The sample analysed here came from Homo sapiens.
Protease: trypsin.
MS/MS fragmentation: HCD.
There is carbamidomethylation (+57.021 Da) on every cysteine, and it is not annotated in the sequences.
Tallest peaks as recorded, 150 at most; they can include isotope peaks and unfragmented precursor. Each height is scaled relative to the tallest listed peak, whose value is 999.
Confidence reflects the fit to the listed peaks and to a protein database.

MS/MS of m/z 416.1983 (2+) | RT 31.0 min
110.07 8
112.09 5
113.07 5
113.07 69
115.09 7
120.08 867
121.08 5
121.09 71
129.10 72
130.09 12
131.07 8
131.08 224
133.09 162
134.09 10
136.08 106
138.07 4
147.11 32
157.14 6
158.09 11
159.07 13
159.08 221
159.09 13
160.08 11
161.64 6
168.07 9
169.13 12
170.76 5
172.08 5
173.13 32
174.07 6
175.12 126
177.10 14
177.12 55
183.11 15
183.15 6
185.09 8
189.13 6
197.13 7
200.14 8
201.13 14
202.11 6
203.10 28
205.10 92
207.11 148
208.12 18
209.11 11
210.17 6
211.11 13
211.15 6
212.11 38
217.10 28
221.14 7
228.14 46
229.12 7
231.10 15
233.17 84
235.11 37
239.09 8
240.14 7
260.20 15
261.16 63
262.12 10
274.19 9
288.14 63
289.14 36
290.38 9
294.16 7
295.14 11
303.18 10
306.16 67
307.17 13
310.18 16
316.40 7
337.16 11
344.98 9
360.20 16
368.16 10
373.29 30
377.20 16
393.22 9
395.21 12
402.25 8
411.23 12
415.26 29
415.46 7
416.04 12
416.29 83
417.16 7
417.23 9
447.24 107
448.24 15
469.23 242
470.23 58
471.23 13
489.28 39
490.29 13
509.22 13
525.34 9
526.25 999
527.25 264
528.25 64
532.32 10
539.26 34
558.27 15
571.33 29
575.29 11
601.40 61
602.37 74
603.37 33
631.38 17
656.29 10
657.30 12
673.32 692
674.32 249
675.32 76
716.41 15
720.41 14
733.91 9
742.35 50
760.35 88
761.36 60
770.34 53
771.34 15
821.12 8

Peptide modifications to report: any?
No, there is none to report.

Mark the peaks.
175.12 [y1 +R] | 306.16 [y2 +M] | 469.23 [y3 +Y] | 526.25 [y4 +G] | 673.32 [y5 +F] | 337.16 [y5²⁺] | 760.35 [y6 +S] | 159.08 [b2 +AS] | 158.09 [y1-NH3] | 509.22 [y4-NH3] | 656.29 [y5-NH3] | 742.35 [y6-H2O] | 288.14 [b3-H2O] | 131.08 [a2] | 205.10 [internal FG] | 207.11 [internal SF-CO] | 217.10 [internal SF-H2O] | 235.11 [internal SF] | 368.16 [internal FGY] | 112.09 [Imm-R-NH3] | 120.08 [Imm-F] | 136.08 [Imm-Y] | 121.09 [Imm-F+i] | 160.08 [b2+i] | 208.12 [internal SF-CO+i] | 307.17 [y2+i] | 470.23 [y3+i] | 527.25 [y4+i] | 674.32 [y5+i] | 675.32 [y5+2i] | 761.36 [y6+i]

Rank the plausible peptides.
ASFGYMR (99%)

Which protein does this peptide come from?
Sesquipedalian-2 (PHETA2, Q6ICB4), residues 119 to 125.